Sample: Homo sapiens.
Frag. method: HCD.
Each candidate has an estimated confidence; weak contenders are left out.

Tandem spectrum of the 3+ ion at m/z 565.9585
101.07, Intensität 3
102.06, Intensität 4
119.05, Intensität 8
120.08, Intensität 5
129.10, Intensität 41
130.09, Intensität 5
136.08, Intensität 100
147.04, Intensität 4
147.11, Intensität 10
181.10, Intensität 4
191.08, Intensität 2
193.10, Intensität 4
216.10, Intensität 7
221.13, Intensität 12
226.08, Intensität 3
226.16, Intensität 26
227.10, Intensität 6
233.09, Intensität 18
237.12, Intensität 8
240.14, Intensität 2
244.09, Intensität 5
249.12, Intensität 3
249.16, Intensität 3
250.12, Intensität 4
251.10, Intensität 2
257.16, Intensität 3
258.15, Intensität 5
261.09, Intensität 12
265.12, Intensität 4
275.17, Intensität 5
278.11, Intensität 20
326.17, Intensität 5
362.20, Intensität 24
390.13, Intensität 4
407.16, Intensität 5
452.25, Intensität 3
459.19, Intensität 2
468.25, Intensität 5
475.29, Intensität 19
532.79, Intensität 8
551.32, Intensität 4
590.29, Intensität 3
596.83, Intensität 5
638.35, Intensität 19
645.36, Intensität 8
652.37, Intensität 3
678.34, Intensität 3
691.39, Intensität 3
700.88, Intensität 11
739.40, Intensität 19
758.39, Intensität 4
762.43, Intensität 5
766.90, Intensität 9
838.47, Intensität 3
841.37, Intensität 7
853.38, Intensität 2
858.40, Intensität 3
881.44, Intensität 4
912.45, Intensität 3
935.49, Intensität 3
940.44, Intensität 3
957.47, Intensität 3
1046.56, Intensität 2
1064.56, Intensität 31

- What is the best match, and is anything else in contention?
  YNEPKPEVTYISQK
Assignment confidence: very strong

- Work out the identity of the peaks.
  101.07 → immonium Q
102.06 → immonium E
129.10 → y1-H2O+
130.09 → y1-NH3+
136.08 → immonium Y
147.11 → y1+
216.10 → int(SQ)
226.08 → int(NE-H2O)
226.16 → int(PK)
227.10 → int(EP)
237.12 → int(TY-CO)
244.09 → int(NE)
250.12 → a2+
257.16 → y2-H2O+
258.15 → y2-NH3+
261.09 → b2-NH3+
265.12 → int(TY)
275.17 → y2+
278.11 → b2+
326.17 → int(PEV)
362.20 → y3+
390.13 → b3-NH3+
407.16 → b3+
452.25 → int(EPKP)
475.29 → y4+
532.79 → y9++
551.32 → int(PKPEV)
590.29 → int(PEVTY)
596.83 → y10++
638.35 → y5+
645.36 → y11++
652.37 → int(PKPEVT)
700.88 → y12-H2O++
739.40 → y6+
758.39 → y13-NH3++
766.90 → y13++
838.47 → y7+
841.37 → b7-NH3+
858.40 → b7+
940.44 → b8-NH3+
957.47 → b8+
1046.56 → y9-H2O+
1064.56 → y9+